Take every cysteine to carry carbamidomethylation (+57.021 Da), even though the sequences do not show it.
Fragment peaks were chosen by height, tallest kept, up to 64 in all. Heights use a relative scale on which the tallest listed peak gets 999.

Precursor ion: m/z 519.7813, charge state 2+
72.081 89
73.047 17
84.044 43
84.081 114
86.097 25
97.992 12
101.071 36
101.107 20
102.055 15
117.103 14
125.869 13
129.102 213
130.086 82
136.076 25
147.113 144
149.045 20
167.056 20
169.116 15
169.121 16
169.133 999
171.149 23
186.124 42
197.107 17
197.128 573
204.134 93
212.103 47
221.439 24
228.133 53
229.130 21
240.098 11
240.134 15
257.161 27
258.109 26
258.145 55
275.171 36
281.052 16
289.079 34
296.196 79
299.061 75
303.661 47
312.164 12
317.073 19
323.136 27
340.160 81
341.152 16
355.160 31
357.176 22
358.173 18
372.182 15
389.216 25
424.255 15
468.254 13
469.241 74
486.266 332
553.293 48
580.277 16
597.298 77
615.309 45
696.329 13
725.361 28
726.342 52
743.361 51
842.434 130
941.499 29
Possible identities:
  PVVQEPNQK [high, 99%]
Modifications: none
Chemical formula: C45H75N13O15
Theoretical neutral mass: 1037.5506 Da
Source protein: Large ribosomal subunit protein bL19m (MRPL19, P49406)
Location: 206-214
Observed mass: 1037.548 Da
Fragment assignments: imm. V (72.081), imm. E-H2O (84.044), imm. K-NH3 (84.081), imm. Q (101.071), imm. K (101.107), imm. E (102.055), y1-H2O (129.102), y1-NH3 (130.086), y1 (147.113), a2 (169.133), b2 (197.128), PN internal (212.103), VQ internal (228.133), QE-H2O internal (240.098), y2-H2O (257.161), QE internal (258.109), y2-NH3 (258.145), y2 (275.171), b3 (296.196), PNQ internal (340.160), QEP internal (355.160), VQE internal (357.176), y6(2+) (372.182), y3 (389.216), b4 (424.255), y4-H2O (468.254), y4-NH3 (469.241), y4 (486.266), b5 (553.293), y5-H2O (597.298), y5 (615.309), y6-H2O (725.361), y6-NH3 (726.342), y6 (743.361), y7 (842.434), y8 (941.499)

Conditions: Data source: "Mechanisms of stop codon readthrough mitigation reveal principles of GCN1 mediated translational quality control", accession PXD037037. The study covers Caenorhabditis elegans and Homo sapiens. Digest: trypsin. Peptides were fragmented with HCD and the spectra were recorded on Q Exactive HF.